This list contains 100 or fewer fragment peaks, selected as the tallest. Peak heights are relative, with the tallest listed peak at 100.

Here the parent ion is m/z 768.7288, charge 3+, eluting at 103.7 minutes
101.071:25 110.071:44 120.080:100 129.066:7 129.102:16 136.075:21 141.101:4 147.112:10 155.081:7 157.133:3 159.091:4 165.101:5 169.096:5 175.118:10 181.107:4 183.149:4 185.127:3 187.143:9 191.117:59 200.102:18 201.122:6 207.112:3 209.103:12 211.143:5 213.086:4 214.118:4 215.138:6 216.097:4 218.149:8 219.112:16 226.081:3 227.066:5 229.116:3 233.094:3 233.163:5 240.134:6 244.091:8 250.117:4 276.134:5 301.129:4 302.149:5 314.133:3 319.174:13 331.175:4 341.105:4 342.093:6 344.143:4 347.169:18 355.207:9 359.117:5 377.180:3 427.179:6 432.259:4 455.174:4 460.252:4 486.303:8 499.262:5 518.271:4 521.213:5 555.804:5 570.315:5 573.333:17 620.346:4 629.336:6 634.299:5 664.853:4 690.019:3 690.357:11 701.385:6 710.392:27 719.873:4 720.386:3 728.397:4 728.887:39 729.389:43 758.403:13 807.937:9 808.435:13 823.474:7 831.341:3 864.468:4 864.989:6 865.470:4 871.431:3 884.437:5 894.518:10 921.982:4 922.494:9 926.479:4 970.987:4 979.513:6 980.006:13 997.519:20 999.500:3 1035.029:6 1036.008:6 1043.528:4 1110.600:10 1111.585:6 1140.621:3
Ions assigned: 147.112: y1 +K | 218.149: y2 +A | 355.207: y3 +H | 518.271: y4 +Y | 728.397: y6 +PL | 570.315: y10 2+ | 701.385: y12 2+ +YV | 758.403: y13 2+ +N | 807.937: y14 2+ +V | 864.468: y15 2+ +L | 921.982: y16 2+ +D | 979.513: y17 2+ +D | 1043.528: y18 2+ +Q | 219.112: b2 +AF | 347.169: b3 +Q | 129.102: y1-H2O | 201.122: y2-NH3 | 970.987: y17-NH3 2+ | 191.117: a2 | 319.174: a3 | 344.143: int. DDL | 359.117: int. QDD | 377.180: int. VNY | 101.071: imm. Q | 110.071: imm. H | 120.080: imm. F | 136.075: imm. Y | 808.435: y14 2+ isotope | 980.006: y17 2+ isotope
Peptide: AFQDDLVNYVGRPTPLYHAK, probability 99%
Modified residues: none; Formula: C106H158N28O30; Theoretical neutral mass: 2303.1699 Da; Matched intensity: 47%; Cleavages seen: 13 of 19; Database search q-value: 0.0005; Order not fixed by the main ion series: A1-F2, Y9-V10, G11-T14, P15-L16

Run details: The digest was prepared with trypsin. Which instrument and fragmentation? Q Exactive and HCD.